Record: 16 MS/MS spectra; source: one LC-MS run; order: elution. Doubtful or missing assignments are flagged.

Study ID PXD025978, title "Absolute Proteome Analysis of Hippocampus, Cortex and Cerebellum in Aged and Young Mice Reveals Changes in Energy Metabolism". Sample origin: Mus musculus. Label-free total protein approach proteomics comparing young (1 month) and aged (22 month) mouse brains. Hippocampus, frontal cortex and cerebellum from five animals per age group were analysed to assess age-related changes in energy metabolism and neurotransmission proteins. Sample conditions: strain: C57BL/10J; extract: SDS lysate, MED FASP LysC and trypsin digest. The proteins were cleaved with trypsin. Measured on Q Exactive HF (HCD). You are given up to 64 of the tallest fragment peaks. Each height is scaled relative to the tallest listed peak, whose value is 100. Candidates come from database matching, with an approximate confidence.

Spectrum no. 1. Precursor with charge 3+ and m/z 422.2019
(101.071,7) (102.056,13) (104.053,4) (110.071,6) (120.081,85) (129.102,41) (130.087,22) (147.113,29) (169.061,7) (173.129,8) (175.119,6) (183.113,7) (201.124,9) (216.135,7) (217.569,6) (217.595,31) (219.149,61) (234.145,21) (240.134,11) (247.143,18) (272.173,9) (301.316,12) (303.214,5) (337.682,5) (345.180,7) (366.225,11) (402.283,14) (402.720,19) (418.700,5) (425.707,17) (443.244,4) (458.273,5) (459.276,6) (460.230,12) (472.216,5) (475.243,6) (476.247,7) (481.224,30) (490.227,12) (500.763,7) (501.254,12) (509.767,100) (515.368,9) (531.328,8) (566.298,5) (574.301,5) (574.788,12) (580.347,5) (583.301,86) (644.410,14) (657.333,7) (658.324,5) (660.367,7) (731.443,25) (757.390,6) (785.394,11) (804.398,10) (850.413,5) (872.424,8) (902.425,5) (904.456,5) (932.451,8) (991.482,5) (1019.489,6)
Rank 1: EGVESCEEVRK
Chance of being right: 0.90
Modifications: none
Bonds covered: 7 of 10
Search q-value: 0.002
Assignments:
y1 +K	147.113
y2 +R	303.214
y3 +V	402.283
y4 +E	531.328
y5 +E	660.367
y7 +SC	850.413
y7++	425.707
y8++ +E	490.227
y1-H2O	129.102
y1-NH3	130.087
y8-H2O++	481.224
b2-H2O	169.061
a1	102.056

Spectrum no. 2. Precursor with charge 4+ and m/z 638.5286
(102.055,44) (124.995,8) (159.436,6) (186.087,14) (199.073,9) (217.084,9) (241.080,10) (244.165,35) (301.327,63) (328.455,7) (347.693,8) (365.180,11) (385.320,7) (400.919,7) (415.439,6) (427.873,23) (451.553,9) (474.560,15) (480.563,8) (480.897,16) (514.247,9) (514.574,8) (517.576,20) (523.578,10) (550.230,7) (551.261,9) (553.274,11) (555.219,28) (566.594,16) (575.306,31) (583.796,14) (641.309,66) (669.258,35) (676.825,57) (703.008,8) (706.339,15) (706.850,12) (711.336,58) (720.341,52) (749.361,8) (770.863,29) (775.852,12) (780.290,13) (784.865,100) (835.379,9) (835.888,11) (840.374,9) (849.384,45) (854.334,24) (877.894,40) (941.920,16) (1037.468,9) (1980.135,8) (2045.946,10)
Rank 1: TRWLHSGRGDDASEEGQNGSS(ph)PK
Chance of being right: 0.90
Other candidates: TRWLHSGRGDDASEEGQNGS(ph)SPK 0.10
The fragments leave the site open.
Modifications: phosphorylation on S21
Bonds covered: 11 of 22
Assignments under the best match:
y2 +PK	244.165
y5 +GSS(ph)	555.219
y6 +N	669.258
y8 +GQ	854.334
b5++	347.693
b10++	583.796
b11++ +D	641.309
b11+++	427.873
b12++ +A	676.825
b12+++	451.553
b13++ +S	720.341
b13+++	480.563
b14++ +E	784.865
b14+++	523.578
b15++ +E	849.384
b15+++	566.594
b16++ +G	877.894
b17++ +Q	941.920
y7-NH3	780.290
b13-H2O++	711.336
b14-H2O++	775.852
b15-H2O++	840.374
int. GQ	186.087
int. SE-H2O	199.073
int. SE	217.084
imm(E)	102.055

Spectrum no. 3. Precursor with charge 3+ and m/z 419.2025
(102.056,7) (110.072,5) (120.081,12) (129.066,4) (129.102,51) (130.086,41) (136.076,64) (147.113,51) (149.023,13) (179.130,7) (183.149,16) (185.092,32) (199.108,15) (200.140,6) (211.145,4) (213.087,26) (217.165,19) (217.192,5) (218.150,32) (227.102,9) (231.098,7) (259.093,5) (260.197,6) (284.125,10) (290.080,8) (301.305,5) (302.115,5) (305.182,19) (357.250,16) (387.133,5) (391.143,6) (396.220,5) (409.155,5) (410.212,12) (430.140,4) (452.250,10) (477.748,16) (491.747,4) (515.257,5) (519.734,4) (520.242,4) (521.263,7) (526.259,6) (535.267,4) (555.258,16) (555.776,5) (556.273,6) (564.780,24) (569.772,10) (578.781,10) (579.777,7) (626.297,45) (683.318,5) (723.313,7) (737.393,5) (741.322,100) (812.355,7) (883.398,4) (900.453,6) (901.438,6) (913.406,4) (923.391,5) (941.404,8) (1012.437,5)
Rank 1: PEEYSRFEAK
Chance of being right: 0.99
Modifications: none
Bonds covered: 6 of 9
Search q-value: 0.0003
Assignments:
y1 +K	147.113
y2 +A	218.150
y6	737.393
y7 +Y	900.453
y8++ +E	515.257
y9++ +E	579.777
b2 +PE	227.102
b8++	519.734
b9++ +A	555.258
y1-H2O	129.102
y1-NH3	130.086
y2-H2O	200.140
a2	199.108
imm(E)	102.056
imm(F)	120.081
imm(Y)	136.076

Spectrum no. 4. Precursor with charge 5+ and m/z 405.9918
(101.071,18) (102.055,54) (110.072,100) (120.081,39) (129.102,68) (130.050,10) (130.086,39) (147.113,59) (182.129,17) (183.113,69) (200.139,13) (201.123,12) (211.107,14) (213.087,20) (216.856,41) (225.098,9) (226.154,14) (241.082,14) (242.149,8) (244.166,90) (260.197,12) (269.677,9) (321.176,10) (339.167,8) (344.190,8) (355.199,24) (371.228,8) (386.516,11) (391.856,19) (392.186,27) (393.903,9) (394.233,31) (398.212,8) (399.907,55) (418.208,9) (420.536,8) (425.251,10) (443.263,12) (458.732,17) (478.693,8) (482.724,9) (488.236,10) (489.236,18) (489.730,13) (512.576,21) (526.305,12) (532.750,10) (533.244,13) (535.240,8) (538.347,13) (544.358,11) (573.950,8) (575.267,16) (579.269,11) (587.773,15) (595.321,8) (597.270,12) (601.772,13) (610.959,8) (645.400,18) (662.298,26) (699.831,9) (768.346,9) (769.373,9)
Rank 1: QVEVRM(diox)HDSHLSSDEPK
Chance of being right: 0.35
Assignments:
y1 +K	147.113
y2 +P	244.166
y4 +DE	488.236
y5 +S	575.267
y6 +S	662.298
y1-H2O	129.102
y1-NH3	130.086
y2-H2O	226.154
y3-H2O	355.199
b2-NH3	211.107
b3-H2O	339.167
b5-NH3	595.321
a1	101.071
a2	200.139
imm(E)	102.055
imm(H)	110.072

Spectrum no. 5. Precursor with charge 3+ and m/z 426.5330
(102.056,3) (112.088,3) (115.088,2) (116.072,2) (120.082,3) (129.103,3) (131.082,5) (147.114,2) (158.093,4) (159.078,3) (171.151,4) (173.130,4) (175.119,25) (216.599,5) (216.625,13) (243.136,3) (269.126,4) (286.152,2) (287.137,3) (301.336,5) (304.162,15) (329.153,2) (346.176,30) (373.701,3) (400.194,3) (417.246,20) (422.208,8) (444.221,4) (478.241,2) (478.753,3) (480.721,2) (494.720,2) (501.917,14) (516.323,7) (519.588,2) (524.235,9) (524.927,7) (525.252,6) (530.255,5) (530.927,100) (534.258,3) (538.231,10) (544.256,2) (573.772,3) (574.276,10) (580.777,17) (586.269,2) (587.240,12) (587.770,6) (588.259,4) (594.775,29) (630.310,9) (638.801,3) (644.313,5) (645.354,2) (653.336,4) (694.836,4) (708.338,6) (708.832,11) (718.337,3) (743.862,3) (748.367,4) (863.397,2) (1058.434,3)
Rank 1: EQRDCEVIER as its M+1 isotope
Chance of being right: 0.65
Other candidates: EQ(deam)RDCEVIER 0.25
The 1 Da shift has two readings: isotope or deamidation.
Assignments under the best match:
y1 +R	175.119
y2 +E	304.162
y3 +I	417.246
y4 +V	516.323
y5 +E	645.354
y6 +C	748.367
y7 +D	863.397
y9++ +QR	574.276
y1-NH3	158.093
y2-H2O	286.152
y2-NH3	287.137
a1	102.056
precursor++	638.801
imm(R-NH3)	112.088

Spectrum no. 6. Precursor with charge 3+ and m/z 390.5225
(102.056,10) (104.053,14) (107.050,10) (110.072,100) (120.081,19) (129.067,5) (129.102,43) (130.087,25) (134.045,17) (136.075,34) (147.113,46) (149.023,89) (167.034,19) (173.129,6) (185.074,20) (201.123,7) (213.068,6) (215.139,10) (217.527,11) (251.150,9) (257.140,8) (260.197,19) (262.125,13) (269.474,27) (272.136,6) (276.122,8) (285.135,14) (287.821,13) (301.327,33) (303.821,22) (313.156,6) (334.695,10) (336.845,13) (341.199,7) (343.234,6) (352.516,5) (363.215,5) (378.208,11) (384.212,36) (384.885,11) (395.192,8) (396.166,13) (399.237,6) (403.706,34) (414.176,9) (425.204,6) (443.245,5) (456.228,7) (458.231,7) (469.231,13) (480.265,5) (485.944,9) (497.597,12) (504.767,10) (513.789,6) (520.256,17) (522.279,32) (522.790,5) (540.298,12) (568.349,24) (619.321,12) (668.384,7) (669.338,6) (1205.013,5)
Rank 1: HFEHVRMVD
Chance of being right: 0.99
Modifications: none
Bonds covered: 7 of 8
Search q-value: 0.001
Assignments:
y1 +D	134.045
y4 +RMV	520.256
y5 +V	619.321
b2 +HF	285.135
b3 +E	414.176
b4++ +H	276.122
b6++ +VR	403.706
b7++ +M	469.231
b3-H2O	396.166
b6-NH3++	395.192
a2	257.140
int. EHVR	522.279
imm(E)	102.056
imm(M)	104.053
imm(H)	110.072
imm(F)	120.081

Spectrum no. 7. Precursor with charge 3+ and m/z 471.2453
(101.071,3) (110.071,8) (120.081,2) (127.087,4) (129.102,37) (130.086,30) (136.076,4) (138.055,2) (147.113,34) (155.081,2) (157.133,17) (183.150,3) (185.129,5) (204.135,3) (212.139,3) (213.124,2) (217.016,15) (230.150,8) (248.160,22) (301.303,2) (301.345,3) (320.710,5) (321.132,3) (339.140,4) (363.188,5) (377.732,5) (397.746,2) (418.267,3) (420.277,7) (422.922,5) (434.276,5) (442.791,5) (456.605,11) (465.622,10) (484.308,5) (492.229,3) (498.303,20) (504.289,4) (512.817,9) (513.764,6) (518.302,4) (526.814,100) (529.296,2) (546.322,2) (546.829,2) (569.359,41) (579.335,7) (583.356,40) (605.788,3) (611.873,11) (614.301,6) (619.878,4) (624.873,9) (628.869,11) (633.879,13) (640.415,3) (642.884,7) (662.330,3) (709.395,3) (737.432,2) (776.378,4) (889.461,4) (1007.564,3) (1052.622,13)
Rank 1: ALSNHLNAVESEK
Chance of being right: 0.99
Modifications: none
Bonds covered: 8 of 12
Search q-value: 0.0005
Assignments:
y1 +K	147.113
y3 +SE	363.188
y4 +E	492.229
y6 +AV	662.330
y7 +N	776.378
y8 +L	889.461
y9++ +H	513.764
y11++ +SN	614.301
b2 +AL	185.129
y1-H2O	129.102
y1-NH3	130.086
y11-NH3++	605.788
a2	157.133
int. SNH-H2O	321.132
int. SNH	339.140
imm(H)	110.071

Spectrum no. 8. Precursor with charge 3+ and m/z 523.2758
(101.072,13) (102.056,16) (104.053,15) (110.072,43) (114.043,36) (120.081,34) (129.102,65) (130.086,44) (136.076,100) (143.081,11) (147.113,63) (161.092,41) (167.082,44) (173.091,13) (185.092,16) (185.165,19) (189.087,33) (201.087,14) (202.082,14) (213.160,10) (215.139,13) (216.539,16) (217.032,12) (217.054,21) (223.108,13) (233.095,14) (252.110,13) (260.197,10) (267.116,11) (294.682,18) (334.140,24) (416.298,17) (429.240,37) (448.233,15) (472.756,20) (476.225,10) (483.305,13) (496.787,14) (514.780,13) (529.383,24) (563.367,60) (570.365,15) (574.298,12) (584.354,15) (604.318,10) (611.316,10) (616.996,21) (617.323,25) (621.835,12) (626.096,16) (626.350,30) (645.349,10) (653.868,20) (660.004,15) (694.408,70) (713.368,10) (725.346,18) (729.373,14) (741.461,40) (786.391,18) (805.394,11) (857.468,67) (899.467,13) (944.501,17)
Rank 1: EMSNINHPDIRLK as its M+1 isotope
Chance of being right: 0.99
Modifications: none
Bonds covered: 7 of 12
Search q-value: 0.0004
Assignments:
y1 +K	147.113
y2 +L	260.197
y3 +R	416.298
y4 +I	529.383
y6 +PD	741.461
y8++ +NH	496.787
y11++ +SNI	653.868
y1-H2O	129.102
y1-NH3	130.086
y11-NH3++	645.349
a1	102.056
a2	233.095
imm(M)	104.053
imm(H)	110.072

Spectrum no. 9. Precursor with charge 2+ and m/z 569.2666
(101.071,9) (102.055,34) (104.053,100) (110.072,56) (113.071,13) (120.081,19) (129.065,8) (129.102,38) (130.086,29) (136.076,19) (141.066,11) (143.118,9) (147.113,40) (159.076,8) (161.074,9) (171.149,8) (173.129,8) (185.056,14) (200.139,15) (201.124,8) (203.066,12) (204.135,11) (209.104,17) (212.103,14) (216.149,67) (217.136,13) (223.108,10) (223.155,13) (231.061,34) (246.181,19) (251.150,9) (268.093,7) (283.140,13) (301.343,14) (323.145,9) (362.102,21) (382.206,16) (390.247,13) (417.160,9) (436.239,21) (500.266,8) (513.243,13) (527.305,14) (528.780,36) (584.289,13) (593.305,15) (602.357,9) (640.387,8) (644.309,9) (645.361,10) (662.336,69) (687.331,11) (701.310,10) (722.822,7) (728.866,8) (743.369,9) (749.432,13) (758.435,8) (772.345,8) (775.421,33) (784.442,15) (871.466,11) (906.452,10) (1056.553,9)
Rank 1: DDMLGTEEVK as its M+1 isotope
Chance of being right: 0.90
Modifications: none
Bonds covered: 5 of 9
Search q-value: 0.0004
Assignments:
y1 +K	147.113
y2 +V	246.181
y6	662.336
y7 +L	775.421
y8 +M	906.452
b2 +DD	231.061
b3 +M	362.102
y1-H2O	129.102
y1-NH3	130.086
a2	203.066
int. GTEE	417.160
imm(E)	102.055
imm(M)	104.053

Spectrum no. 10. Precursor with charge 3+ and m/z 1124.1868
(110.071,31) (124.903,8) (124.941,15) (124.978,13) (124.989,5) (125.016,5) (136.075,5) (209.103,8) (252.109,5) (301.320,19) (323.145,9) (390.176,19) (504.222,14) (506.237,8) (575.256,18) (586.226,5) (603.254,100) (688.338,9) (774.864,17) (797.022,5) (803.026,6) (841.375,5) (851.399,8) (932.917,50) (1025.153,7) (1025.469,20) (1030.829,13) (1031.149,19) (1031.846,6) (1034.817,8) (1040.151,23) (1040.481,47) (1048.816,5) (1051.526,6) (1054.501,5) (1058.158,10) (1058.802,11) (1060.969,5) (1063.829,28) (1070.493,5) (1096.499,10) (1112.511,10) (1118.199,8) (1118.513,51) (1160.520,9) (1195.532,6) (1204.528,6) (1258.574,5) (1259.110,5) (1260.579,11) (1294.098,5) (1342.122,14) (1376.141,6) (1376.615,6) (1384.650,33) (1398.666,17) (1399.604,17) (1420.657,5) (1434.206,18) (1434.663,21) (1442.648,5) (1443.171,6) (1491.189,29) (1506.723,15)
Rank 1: RAEMN(deam)GLAAQGRYEGSGDGGAAAQSLYIANHAY
Chance of being right: 0.90
Modifications: deamidation on N5
Bonds covered: 12 of 32
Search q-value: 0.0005
Assignments:
y3 +HAY	390.176
y4 +N	504.222
y5 +A	575.256
y6 +I	688.338
y7 +Y	851.399
y9 +SL	1051.526
y15	1506.723
y28++	1384.650
b5	603.254
b14++	774.864
b18++	932.917
b21++ +GGA	1025.469
b22++ +A	1060.969
b23++ +A	1096.499
b24++ +Q	1160.520
b26++ +SL	1260.579
b27++ +Y	1342.122
b28++ +I	1398.666
b30++ +AN	1491.189
y28-NH3++	1376.141
b5-NH3	586.226
b25-NH3++	1195.532
precursor-H2O+++	1118.199
precursor-NH3+++	1118.513
int. HA	209.103
int. NH	252.109
int. ANH	323.145
int. GRYE	506.237
imm(H)	110.071
imm(Y)	136.075

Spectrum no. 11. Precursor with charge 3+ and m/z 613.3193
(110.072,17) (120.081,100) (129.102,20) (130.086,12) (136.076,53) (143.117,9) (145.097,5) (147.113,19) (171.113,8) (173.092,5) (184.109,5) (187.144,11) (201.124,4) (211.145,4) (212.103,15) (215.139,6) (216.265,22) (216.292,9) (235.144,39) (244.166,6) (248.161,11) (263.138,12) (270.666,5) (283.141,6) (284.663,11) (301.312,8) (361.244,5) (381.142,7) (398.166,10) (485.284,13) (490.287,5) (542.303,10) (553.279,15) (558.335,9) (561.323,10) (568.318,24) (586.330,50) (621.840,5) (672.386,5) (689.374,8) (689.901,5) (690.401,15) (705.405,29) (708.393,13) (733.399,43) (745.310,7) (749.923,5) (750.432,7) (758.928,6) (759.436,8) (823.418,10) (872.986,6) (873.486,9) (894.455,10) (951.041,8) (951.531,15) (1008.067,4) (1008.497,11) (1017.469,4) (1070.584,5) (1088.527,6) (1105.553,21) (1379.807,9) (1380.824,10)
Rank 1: RLSQTFPNADFAEITK
Chance of being right: 0.99
Modifications: none
Bonds covered: 12 of 15
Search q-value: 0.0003
Assignments:
y1 +K	147.113
y2 +T	248.161
y3 +I	361.244
y4 +E	490.287
y5 +A	561.323
y6 +F	708.393
y7 +D	823.418
y8 +A	894.455
y9 +N	1008.497
y10 +P	1105.553
y10++	553.279
b4	485.284
b5 +T	586.330
b6 +F	733.399
y1-H2O	129.102
y1-NH3	130.086
y10-NH3	1088.527
b5-H2O	568.318
b5-H2O++	284.663
a5	558.335
a6	705.405
int. PN-CO	184.109
int. IT-CO	187.144
int. LS	201.124
int. PN	212.103
int. IT	215.139
int. PNA	283.141
int. PNAD	398.166
imm(F)	120.081

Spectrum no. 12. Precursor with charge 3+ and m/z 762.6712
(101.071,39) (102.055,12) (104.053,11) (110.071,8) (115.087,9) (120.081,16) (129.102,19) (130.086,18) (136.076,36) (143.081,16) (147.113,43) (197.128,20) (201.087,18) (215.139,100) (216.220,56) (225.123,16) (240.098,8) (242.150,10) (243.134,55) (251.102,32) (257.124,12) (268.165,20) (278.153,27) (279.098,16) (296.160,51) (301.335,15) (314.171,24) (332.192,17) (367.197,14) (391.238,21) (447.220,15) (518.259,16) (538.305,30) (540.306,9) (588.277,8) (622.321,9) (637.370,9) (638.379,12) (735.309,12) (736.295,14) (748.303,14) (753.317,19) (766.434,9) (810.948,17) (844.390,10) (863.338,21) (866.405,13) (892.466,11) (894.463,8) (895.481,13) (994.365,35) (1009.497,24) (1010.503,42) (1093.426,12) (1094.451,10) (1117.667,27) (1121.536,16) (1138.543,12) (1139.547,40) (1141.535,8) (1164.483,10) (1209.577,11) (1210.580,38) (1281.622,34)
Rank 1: QFYDQALQQAVMDDDAN(deam)NAK
Chance of being right: 0.95
Modifications: deamidation on N17
Bonds covered: 10 of 19
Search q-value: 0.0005
Assignments:
y1 +K	147.113
y3 +NA	332.192
y4 +N(deam)	447.220
y5 +A	518.259
y7 +DD	748.303
y8 +D	863.338
y9 +M	994.365
y11 +AV	1164.483
b6	753.317
b7 +L	866.405
y1-H2O	129.102
y1-NH3	130.086
b6-H2O	735.309
b6-NH3	736.295
a1	101.071
imm(M)	104.053
imm(F)	120.081
imm(Y)	136.076

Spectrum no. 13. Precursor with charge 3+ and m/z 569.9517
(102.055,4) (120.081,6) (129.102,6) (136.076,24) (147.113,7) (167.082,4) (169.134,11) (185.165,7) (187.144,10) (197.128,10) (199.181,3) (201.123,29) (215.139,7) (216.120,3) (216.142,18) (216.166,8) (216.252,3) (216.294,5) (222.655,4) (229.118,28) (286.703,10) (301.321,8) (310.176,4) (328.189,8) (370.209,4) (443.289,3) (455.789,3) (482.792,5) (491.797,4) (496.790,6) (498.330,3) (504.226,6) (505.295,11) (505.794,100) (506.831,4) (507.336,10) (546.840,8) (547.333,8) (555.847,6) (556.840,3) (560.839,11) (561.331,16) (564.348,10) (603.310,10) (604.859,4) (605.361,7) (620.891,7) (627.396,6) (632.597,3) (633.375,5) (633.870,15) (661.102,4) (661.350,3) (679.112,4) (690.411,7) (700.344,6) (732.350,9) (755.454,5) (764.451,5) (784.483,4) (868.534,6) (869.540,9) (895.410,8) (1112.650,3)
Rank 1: PVPVFGCIYEAQQEK
Chance of being right: 0.90
Modifications: none
Bonds covered: 6 of 14
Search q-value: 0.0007
Assignments:
y1 +K	147.113
y5	603.310
y6 +E	732.350
y7 +Y	895.410
b2 +PV	197.128
b7	700.344
y1-H2O	129.102
a2	169.134
imm(E)	102.055
imm(F)	120.081
imm(Y)	136.076

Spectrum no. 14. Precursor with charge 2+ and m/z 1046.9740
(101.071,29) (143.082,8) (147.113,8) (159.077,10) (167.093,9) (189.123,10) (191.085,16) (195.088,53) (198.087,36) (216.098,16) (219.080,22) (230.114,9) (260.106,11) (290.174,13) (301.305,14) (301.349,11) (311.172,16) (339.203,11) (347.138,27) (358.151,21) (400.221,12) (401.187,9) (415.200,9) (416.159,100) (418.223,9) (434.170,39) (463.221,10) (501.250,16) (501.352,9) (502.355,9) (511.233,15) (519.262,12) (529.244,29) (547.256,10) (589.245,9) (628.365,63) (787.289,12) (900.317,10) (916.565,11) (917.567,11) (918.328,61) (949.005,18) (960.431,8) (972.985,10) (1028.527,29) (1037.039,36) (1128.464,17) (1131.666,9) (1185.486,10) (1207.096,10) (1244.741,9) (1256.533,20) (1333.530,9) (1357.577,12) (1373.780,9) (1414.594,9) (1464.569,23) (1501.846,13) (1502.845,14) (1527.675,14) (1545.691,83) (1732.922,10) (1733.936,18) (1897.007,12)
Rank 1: SMQSIPCMSHSSGMPLGATGL as its M+1 isotope
Chance of being right: 0.90
Modifications: none
Bonds covered: 9 of 20
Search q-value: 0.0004
Assignments:
y2 +GL	189.123
y3 +T	290.174
y5 +GA	418.223
y7 +PL	628.365
y16	1545.691
b2 +SM	219.080
b3 +Q	347.138
b4 +S	434.170
b5 +I	547.256
b13	1333.530
b14 +M	1464.569
y5-H2O	400.221
y16-H2O	1527.675
b4-H2O	416.159
b5-H2O	529.244
a2	191.085
a5	519.262
int. GAT	230.114
int. PLGA	339.203
int. SIPC	401.187
imm(Q)	101.071

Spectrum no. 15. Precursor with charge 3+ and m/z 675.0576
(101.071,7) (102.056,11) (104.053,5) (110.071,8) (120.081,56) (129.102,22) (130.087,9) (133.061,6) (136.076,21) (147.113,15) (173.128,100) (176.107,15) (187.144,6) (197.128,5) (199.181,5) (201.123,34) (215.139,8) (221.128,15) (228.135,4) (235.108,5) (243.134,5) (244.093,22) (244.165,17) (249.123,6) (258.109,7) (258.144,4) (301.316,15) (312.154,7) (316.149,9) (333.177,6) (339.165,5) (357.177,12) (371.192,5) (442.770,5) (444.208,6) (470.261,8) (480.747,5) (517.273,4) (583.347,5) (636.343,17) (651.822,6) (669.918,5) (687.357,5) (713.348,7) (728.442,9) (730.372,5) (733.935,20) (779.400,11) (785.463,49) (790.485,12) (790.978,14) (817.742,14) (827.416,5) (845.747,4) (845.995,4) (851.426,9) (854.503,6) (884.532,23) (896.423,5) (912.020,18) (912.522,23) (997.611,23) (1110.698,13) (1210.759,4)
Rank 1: SLDQIEQVILVGGATRVPK
Chance of being right: 0.99
Modifications: none
Bonds covered: 11 of 18
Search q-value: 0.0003
Assignments:
y1 +K	147.113
y2 +P	244.165
y7	728.442
y8 +G	785.463
y9 +V	884.532
y9++	442.770
y10 +L	997.611
y11 +I	1110.698
y14++ +EQV	733.935
y15++ +I	790.485
y16++ +Q	854.503
y17++ +D	912.020
b2 +SL	201.123
b3 +D	316.149
b4 +Q	444.208
y1-H2O	129.102
y1-NH3	130.087
y16-NH3++	845.995
a2	173.128
int. VP	197.128
int. IE-CO	215.139
int. QV	228.135
int. IE	243.134
int. DQ	244.093
int. EQ	258.109
int. LDQ	357.177
int. QIE	371.192
int. LDQI	470.261
imm(Q)	101.071
imm(E)	102.056
y17++ 13C	912.522

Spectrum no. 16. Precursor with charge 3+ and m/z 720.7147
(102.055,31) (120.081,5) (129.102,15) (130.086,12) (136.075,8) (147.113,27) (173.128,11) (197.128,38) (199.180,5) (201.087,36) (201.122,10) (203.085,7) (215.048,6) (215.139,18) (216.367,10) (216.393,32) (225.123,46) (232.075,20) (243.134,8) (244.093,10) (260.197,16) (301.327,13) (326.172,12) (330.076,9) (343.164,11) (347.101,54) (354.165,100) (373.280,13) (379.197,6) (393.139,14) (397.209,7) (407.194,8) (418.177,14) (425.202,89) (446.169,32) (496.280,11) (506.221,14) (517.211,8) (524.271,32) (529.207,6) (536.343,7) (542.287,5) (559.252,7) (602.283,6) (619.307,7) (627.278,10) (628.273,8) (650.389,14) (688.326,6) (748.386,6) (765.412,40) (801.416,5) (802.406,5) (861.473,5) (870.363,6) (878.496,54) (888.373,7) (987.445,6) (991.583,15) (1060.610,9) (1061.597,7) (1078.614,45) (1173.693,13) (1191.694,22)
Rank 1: unidentified